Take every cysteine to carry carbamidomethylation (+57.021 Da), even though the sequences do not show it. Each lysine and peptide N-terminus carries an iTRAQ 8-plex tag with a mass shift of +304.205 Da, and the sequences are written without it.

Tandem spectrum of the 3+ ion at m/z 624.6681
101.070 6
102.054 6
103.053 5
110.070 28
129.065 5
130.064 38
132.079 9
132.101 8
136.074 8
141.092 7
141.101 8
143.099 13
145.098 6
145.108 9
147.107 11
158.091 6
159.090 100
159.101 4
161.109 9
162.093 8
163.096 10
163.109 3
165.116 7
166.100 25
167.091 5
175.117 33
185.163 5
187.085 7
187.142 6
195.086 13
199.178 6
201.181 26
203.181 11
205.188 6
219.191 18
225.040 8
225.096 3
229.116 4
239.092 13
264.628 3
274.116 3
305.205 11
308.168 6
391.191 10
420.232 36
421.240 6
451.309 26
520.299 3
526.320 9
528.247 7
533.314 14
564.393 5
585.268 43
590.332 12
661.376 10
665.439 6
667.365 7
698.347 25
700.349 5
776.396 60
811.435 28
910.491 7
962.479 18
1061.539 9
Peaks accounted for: 175.117 y1 +R | 391.191 y3 +SE | 528.247 y4 +H | 264.628 y4^2 | 585.268 y5 +G | 698.347 y6 +L | 811.435 y7 +I | 420.232 b1 +D | 533.314 b2 +I | 661.376 b4 +GA | 776.396 b5 +D | 962.479 b6 +W | 1061.539 b7 +V | 158.091 y1-17 | 101.070 int(GA-28) | 129.065 int(GA) | 167.091 int(GH-28) | 195.086 int(GH) | 225.096 int(HS) | 308.168 int(LGH) | 102.054 immonium E | 110.070 immonium H | 159.090 immonium W
Rank 1: DIGADWVILGHSER, probability 99%
Mods: only the fixed ones
Elemental formula: C76[13C]7H130N23[15N]O25
Theoretical neutral mass: 1870.9844 Da
Share of listed intensity explained: 54%
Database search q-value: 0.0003
Protein match: Triosephosphate isomerase (Tpi, P29613)
Location: 84-97
Taxon: Drosophila melanogaster
Neutral mass: 1870.982 Da
Residues the ladder does not order: G3-A4, S12-E13

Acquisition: The sample originates from Drosophila melanogaster. Sample details: material: male reproductive system (testis, accessory gland, ejaculatory duct, ejaculatory bulb); extract: TiO2 phosphopeptide enrichment; mixed conditions: Wolbachia wMel-infected and uninfected males, 3 replicates each. Proteolytic enzyme: trypsin. Fragmentation was carried out by HCD, with Q Exactive HF as the instrument.